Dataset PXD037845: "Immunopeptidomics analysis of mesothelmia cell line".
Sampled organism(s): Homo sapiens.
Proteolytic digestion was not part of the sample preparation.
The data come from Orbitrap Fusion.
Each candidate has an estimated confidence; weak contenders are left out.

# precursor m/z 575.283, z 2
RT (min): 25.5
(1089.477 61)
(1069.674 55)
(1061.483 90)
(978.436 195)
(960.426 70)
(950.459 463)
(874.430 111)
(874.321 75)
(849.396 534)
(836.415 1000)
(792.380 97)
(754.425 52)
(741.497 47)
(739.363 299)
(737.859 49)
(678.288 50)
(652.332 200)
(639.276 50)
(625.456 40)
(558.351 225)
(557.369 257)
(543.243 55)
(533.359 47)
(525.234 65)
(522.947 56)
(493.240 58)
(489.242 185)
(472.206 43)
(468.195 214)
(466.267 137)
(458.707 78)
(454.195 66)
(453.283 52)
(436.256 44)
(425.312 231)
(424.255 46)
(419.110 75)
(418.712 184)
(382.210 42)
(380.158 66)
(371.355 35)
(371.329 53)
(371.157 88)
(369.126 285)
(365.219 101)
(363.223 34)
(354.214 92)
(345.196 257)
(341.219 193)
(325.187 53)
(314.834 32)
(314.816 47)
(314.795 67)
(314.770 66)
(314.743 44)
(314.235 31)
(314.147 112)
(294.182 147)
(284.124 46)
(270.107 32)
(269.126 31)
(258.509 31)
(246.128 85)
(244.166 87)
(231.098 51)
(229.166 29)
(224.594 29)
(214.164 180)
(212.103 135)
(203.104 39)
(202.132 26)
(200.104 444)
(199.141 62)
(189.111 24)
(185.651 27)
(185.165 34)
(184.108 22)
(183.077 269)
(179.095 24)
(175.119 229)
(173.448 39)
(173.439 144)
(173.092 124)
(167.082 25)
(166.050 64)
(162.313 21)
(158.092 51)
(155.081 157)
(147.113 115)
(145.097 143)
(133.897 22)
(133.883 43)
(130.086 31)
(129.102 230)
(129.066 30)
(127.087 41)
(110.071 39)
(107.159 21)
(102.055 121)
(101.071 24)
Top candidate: AQNPSGETAFK (99%)
Theoretical neutral mass: 1148.5462 Da | Share of listed intensity explained: 38% | Cleavages seen: 8 of 10 | Protein's organism: Homo sapiens | Observed mass: 1148.551 Da
Assignments:
* 147.11 = y(1)
* 294.18 = y(2)
* 365.22 = y(3)
* 466.27 = y(4)
* 652.33 = y(6)
* 739.36 = y(7)
* 836.42 = y(8)
* 418.71 = y(8)²⁺
* 950.46 = y(9)
* 200.10 = b(2)
* 314.15 = b(3)
* 129.10 = y(1)-H2O
* 130.09 = y(1)-NH3
* 1061.48 = y(10)-NH3
* 183.08 = b(2)-NH3
* 371.16 = PSGE internal
* 472.21 = PSGET internal
* 543.24 = PSGETA internal
* 101.07 = Q immonium
* 102.06 = E immonium